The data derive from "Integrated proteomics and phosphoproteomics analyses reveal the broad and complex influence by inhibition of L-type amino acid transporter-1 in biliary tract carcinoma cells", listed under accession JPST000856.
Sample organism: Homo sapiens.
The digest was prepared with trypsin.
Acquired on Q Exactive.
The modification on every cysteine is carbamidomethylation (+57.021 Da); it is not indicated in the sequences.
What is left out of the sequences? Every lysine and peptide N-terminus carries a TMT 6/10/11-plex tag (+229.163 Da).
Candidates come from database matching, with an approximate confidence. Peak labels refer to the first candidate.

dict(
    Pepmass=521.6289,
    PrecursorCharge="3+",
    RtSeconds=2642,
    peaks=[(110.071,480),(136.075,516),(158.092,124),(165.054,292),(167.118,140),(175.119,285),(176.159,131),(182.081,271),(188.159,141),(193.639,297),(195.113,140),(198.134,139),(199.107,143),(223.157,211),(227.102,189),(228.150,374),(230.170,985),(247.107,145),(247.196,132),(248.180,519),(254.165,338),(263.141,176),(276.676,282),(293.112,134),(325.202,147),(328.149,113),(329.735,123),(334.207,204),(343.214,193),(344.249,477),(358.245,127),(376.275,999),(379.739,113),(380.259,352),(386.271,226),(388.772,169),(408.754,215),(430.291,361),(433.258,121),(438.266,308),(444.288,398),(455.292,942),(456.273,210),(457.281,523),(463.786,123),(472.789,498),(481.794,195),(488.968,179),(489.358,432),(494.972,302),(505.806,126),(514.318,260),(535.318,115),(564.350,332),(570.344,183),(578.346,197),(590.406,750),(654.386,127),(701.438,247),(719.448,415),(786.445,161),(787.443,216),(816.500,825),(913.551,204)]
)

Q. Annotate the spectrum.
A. [(376.275, "y1 +K"), (489.358, "y2 +I"), (590.406, "y3 +T"), (719.448, "y4 +E"), (816.500, "y5 +P"), (408.754, "y5^2+"), (913.551, "y6 +P"), (457.281, "y6^2+"), (505.806, "y7^2+ +P"), (386.271, "b1 +R"), (193.639, "b1^2+"), (701.438, "y4-18"), (455.292, "b2-98"), (228.150, "b2-98^2+"), (276.676, "b3-98^2+"), (325.202, "b4-98^2+"), (488.968, "precursor-98^3+"), (328.149, "internal PET"), (230.170, "intact tag")]

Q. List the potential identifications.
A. RS(+79.97)PPPETIK 0.99

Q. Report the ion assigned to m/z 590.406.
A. Ion: y3. m/z: 590.406. Corresponds to the last 3 residues (TIK), charge 1+.

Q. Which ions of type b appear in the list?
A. b1.

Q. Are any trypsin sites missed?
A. 1, after R1.

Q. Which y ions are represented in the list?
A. y1, y2, y3, y4, y5, y6 and y7.